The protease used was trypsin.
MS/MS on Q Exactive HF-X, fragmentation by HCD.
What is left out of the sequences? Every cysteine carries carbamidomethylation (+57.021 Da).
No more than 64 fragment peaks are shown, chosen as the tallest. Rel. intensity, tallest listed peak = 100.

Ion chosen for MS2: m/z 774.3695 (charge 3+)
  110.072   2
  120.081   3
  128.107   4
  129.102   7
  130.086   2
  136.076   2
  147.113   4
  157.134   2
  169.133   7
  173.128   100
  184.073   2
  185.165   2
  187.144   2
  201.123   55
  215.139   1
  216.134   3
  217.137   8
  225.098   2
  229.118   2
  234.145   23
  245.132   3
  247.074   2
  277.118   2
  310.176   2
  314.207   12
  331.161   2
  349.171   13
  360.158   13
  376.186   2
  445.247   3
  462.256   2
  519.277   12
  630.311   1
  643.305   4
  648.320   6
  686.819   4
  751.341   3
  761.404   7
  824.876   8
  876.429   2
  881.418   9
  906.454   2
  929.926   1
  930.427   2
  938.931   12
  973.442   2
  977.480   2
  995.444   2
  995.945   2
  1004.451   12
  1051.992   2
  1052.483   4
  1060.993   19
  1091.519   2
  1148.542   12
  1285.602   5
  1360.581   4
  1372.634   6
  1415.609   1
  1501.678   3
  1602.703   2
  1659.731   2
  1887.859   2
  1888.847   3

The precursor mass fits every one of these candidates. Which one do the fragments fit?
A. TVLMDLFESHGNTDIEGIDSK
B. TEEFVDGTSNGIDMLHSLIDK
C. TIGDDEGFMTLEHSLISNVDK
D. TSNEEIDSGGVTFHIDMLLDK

A fits best. b and y ions with a match: 26 for A, 1 for B, 2 for C and 2 for D.

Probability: 99%
Peak identities:
* 173.128 = a2
* 201.123 = b2
* 234.145 = y2
* 1060.993 = y19++
* 360.158 = int LMD
* 349.171 = y3
* 314.207 = b3
* 938.931 = y17++
* 519.277 = y5
* 1148.542 = y11
* 1004.451 = y18++
* 881.418 = y16++
* 824.876 = y15++
* 217.137 = int LM-CO
* 129.102 = y1-H2O
* 761.404 = y7
* 1372.634 = y13
* 648.320 = y6
* 1285.602 = y12
* 147.113 = y1
* 686.819 = y13++
* 643.305 = y12++
* 1052.483 = y19-NH3++
* 120.081 = immonium F
* 751.341 = y14++
* 216.134 = y2-H2O
* 445.247 = b4
* 245.132 = int LM
* 1501.678 = y14
* 995.945 = y18-NH3++
* 1091.519 = y10
* 930.427 = b17++
* 876.429 = y8
* 977.480 = y9
* 110.072 = immonium H
* 462.256 = y4
* 331.161 = y3-H2O
* 229.118 = int DL
* 1051.992 = y19-H2O++
* 376.186 = int DLF
* 247.074 = int MD
* 130.086 = y1-NH3
* 225.098 = int SH
* 277.118 = int FE
* 995.444 = y18-H2O++
* 630.311 = y6-H2O
* 929.926 = y17-H2O++